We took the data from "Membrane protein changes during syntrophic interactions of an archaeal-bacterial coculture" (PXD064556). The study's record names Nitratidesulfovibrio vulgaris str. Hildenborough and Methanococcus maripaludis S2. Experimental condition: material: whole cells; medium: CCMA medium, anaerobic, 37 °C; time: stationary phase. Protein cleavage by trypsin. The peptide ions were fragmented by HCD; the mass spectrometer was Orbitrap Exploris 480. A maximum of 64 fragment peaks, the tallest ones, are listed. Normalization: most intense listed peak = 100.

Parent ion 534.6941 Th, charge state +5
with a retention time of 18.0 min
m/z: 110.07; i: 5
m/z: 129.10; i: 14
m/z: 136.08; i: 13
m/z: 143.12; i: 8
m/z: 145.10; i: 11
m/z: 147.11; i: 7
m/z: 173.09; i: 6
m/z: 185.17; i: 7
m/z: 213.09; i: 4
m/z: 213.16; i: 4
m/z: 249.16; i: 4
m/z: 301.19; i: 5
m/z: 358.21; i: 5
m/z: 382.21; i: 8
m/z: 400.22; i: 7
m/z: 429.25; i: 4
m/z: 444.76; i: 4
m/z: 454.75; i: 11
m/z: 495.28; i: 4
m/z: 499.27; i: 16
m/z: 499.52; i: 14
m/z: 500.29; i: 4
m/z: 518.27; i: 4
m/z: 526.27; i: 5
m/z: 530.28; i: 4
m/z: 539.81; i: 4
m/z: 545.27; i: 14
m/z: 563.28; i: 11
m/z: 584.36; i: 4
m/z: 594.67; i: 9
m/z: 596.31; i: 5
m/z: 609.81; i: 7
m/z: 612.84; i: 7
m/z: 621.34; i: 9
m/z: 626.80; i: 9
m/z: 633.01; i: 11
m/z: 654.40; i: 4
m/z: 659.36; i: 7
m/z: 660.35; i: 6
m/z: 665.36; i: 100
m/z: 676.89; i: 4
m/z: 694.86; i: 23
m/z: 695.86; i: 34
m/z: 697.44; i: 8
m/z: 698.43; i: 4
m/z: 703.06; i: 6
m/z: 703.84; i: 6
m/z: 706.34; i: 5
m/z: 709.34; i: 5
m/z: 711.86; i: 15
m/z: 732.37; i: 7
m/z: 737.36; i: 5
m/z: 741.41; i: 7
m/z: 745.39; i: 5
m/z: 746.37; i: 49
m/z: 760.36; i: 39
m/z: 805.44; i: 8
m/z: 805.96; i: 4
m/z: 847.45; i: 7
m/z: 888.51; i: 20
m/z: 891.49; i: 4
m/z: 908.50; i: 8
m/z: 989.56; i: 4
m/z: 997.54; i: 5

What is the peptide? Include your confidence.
{"TAGGLYIPDTAKEKPSRGEVVAAGPGK": 0.99}

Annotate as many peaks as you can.
147.11 is y1, 301.19 is y3, 358.21 is y4, 429.25 is y5, 500.29 is y6, 612.84 is y13^2, 676.89 is y14^2, 741.41 is y15^2, 891.49 is y18^2, 594.67 is y18^3, 633.01 is y19^3, 997.54 is y20^2, 665.36 is y20^3, 703.06 is y21^3, 173.09 is b2, 400.22 is b5, 563.28 is b6, 129.10 is y1-H2O, 382.21 is b5-H2O, 545.27 is b6-H2O, 145.10 is a2, 136.08 is imm. Y

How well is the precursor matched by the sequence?
Using the theoretical m/z of 534.6910, one obtains an error of +5.9 ppm.

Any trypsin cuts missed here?
The enzyme failed to cut after K12 and R17, giving a count of 2.

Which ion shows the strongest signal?
The peak at m/z 665.36 is assigned to y20^3, which represents the last 20 residues (PDTAKEKPSRGEVVAAGPGK), charge 3+.